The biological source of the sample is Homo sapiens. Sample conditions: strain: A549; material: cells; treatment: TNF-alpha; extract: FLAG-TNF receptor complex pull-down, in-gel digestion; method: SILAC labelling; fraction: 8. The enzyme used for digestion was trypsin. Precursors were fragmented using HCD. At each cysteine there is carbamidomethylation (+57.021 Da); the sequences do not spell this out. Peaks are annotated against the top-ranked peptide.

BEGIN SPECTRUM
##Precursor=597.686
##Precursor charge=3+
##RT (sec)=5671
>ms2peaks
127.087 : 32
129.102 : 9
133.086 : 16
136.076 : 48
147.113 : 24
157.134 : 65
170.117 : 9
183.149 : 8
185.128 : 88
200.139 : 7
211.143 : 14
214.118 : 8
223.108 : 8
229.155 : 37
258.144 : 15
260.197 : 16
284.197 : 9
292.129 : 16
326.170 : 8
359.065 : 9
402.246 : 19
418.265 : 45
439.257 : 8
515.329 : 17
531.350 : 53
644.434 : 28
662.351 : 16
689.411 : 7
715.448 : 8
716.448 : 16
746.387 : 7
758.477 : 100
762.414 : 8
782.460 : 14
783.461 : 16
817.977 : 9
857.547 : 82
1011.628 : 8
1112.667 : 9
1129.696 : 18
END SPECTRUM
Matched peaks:
- y1 +K, 147.113
- y2 +I, 260.197
- y4 +SA, 418.265
- y5 +L, 531.350
- y6 +L, 644.434
- y7 +N, 758.477
- y8 +V, 857.547
- y10 +TK[+43.0058], 1129.696
- b2 +IA, 185.128
- b3 +V, 284.197
- b6 +SYQ, 662.351
- y1-H2O, 129.102
- y9-NH3, 1011.628
- y10-NH3, 1112.667
- a2, 157.134
- int VN, 214.118
- int AVS, 258.144
- int YQ, 292.129
- imm(Y), 136.076
Candidate peptides:
  IAVSYQTK[+43.0058]VNLLSAIK (0.80)
  [+43.0058]-IAVSYQTKVNLLSAIK (0.20)
Neutral mass: 1790.036 Da